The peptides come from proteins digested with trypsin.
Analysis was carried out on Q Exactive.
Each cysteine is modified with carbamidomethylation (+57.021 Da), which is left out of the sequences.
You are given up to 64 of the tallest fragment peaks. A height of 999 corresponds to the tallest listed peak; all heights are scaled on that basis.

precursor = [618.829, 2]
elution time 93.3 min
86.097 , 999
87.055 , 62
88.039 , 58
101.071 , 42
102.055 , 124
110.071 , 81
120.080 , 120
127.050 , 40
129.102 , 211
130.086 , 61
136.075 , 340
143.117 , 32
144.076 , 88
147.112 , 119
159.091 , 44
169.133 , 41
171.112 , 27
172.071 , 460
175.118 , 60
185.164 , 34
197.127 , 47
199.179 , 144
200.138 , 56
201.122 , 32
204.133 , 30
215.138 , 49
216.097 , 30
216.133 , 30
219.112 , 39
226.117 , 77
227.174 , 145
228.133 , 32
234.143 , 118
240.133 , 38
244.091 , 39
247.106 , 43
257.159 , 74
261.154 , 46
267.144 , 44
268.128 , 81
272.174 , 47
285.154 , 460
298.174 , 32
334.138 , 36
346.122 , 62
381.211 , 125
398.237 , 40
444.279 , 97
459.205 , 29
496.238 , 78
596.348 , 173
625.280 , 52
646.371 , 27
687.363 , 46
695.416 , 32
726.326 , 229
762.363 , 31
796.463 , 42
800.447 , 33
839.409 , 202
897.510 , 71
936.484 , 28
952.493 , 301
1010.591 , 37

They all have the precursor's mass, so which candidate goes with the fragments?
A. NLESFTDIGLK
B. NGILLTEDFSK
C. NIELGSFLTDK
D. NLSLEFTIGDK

The answer is B. Matched b and y ions per candidate: 3 for A, 11 for B, 2 for C and 2 for D.

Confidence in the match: almost certain, 99%
Matched peaks: 86.10 is imm L/I, 87.06 is a1, 88.04 is imm D, 102.06 is imm E, 120.08 is imm F, 129.10 is y1-H2O, 130.09 is y1-NH3, 143.12 is int. GI-CO, 144.08 is a2, 147.11 is y1, 171.11 is int. GI, 172.07 is b2, 197.13 is int. LT-H2O, 199.18 is int. IL-CO, 215.14 is int. LT, 216.13 is y2-H2O, 227.17 is int. IL, 234.14 is y2, 257.16 is a3, 267.14 is b3-H2O, 268.13 is b3-NH3, 285.15 is b3, 346.12 is int. TED, 381.21 is y3, 398.24 is b4, 459.21 is int. LTED, 496.24 is y4, 625.28 is y5, 726.33 is y6, 839.41 is y7, 952.49 is y8